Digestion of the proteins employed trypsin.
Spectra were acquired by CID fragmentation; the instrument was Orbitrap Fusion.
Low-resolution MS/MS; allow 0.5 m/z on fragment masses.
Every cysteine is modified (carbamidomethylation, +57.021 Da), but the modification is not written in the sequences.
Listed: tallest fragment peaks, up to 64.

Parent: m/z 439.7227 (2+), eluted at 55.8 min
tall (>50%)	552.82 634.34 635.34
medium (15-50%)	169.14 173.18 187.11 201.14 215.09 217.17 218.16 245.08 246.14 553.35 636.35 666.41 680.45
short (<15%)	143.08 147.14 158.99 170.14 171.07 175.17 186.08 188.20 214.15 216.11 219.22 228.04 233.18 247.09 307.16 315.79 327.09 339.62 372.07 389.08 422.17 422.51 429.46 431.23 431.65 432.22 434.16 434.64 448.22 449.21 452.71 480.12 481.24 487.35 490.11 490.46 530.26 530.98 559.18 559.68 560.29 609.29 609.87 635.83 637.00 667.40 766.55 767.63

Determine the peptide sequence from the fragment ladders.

Precursor m/z = 439.7227, charge = 2+, neutral mass = 877.431 Da.

Reading from the C-terminal end, the y series starts at water plus a proton (19.018):
y1 147.14: +128.12 = K/Q
y2 218.16: +71.02 = A
y4 448.22: +230.06 = a gap consistent with D + D, or E + T, or M + V
y5 634.34: +186.12 = W
Whole peptide (MH+) minus the last y ion: 244.10 = a gap consistent with D + E, or F + P, or L/I + M, or M(+15.99) + P

From a start of one proton (1.007), the b ions read from the N-terminal end:
b2 245.08: +244.07 = a gap consistent with D + E, or F + P, or L/I + M, or M(+15.99) + P
b3 431.23: +186.15 = W
b4 560.29: +129.06 = E
Remainder from the last b ion to MH+ minus water: 300.14 = a gap consistent with H + Y, or N + W

From b 560.29, y 218.16 and the neutral mass: 101.00 = T

These steps get as far as [gap 244.07]WETA(K/Q), leaving the gaps open.

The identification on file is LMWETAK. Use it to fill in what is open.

The gap of 244.07 is LM, calculated 244.125.
Peptide mass: 877.437 Da (calculated).

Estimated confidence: 90%
Peak identities: 147.14 -> y1; 218.16 -> y2; 448.22 -> y4; 634.34 -> y5; 245.08 -> b2; 431.23 -> b3; 560.29 -> b4; 201.14 -> y2-17; 217.17 -> a2